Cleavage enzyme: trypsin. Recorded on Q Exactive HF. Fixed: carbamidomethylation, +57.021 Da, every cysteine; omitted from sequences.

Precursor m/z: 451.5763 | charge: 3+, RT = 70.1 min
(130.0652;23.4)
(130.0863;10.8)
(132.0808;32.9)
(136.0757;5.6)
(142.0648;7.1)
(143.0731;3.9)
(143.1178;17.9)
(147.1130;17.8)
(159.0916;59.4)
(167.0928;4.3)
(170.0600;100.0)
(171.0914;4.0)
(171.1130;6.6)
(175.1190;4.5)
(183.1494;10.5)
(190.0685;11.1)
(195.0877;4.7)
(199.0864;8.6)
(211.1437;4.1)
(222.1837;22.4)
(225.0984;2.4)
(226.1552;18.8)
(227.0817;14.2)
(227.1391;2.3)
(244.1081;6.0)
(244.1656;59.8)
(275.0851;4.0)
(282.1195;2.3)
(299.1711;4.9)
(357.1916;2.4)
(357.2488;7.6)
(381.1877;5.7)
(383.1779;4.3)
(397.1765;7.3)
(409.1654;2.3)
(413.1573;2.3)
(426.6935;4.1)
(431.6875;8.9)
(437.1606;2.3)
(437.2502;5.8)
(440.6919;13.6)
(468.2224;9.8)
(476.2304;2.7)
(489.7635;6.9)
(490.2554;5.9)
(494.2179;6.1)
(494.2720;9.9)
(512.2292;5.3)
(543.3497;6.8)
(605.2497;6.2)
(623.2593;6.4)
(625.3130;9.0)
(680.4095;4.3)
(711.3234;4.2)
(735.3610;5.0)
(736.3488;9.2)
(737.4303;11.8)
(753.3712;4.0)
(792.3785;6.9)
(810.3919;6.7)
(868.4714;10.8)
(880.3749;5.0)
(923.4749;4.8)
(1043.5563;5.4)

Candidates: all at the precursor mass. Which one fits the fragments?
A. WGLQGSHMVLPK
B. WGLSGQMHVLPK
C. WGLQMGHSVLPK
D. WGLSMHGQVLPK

C - WGLQMGHSVLPK.

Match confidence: 0.99
Matched peaks: y2 at 244.1656; imm(W) at 159.0916; y2-18 at 226.1552; y1 at 147.1130; b8-17(2+) at 440.6919; y7 at 737.4303; y8 at 868.4714; y1-17 at 130.0863; b4-17 at 468.2224; y3 at 357.2488; b7-17(2+) at 397.1765; y9-18(2+) at 489.7635; y5 at 543.3497; b2 at 244.1081; y9-17(2+) at 490.2554; int(HSVL) at 437.2502; int(GHSV) at 381.1877; b8-17 at 880.3749; int(GLQ) at 299.1711; y6 at 680.4095; b3 at 357.1916; int(GHS) at 282.1195; y2-17 at 227.1391; int(MGHS) at 413.1573